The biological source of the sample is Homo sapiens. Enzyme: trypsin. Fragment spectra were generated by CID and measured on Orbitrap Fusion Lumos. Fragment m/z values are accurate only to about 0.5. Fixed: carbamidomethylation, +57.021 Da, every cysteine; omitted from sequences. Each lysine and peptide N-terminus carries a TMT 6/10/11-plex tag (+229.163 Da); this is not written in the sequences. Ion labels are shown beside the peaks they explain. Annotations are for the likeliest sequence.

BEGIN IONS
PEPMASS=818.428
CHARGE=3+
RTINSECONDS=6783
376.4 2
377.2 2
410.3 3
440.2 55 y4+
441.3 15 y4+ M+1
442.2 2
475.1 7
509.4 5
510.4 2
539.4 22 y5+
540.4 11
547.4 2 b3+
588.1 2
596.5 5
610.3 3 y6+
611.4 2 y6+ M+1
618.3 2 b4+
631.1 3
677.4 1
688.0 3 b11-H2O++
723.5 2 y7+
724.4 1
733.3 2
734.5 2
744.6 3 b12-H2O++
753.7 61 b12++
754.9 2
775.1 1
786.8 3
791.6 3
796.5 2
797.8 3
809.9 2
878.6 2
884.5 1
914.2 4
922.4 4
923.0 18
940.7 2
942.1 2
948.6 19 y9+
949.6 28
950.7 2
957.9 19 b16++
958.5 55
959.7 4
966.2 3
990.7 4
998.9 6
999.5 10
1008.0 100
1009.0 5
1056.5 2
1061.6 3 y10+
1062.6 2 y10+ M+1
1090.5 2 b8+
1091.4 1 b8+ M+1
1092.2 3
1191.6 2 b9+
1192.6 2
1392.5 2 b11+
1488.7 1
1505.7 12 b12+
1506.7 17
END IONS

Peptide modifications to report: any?
Yes. Mods: oxidation on M1.

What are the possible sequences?
M(+15.99)VAADNQDTSNLPQLAVPAPR, 99%

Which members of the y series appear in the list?
y4, y5, y6, y7, y9 and y10.

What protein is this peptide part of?
Ankyrin repeat and KH domain-containing protein 1 (ANKHD1, Q8IWZ3), residues 2112 to 2132.

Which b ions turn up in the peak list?
b3, b4, b8, b9, b11, b12 and b16.